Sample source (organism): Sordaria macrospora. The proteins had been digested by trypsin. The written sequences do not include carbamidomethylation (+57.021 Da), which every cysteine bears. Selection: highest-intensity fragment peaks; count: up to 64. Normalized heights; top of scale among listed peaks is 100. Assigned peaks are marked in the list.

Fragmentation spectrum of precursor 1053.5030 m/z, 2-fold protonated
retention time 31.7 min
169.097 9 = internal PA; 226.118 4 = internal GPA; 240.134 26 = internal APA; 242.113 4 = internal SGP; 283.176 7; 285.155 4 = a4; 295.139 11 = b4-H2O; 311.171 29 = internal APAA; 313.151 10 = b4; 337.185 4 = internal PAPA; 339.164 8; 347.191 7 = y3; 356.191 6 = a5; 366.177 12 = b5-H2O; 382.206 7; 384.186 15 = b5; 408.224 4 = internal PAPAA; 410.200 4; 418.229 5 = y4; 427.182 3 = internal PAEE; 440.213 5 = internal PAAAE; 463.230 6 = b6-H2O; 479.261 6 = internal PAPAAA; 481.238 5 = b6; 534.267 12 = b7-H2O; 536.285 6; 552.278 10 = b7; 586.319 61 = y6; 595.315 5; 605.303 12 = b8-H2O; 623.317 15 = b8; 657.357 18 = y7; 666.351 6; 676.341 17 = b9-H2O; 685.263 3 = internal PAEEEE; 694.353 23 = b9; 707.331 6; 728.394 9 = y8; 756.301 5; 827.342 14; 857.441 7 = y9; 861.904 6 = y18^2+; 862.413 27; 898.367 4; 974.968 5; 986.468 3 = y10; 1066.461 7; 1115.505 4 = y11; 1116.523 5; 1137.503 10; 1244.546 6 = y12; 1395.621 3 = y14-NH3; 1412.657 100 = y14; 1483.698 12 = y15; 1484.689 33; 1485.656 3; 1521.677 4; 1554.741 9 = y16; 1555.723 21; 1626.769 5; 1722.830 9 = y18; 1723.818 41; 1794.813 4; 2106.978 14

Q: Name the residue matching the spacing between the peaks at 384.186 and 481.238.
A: The peaks are 97.052 apart, matching proline (P) with residue mass 97.053.

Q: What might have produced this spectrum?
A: ASGPAPAAAPAEEEEAAPAAAEK
Est. probability: 0.99

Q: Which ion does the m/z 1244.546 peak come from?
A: For m/z 1244.546, the assignment is y12: the last 12 residues (EEEEAAPAAAEK), charge 1+.

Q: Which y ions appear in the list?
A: y3, y4, y6, y7, y8, y9, y10, y11, y12, y14, y15, y16 and y18.

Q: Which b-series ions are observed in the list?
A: b4, b5, b6, b7, b8 and b9.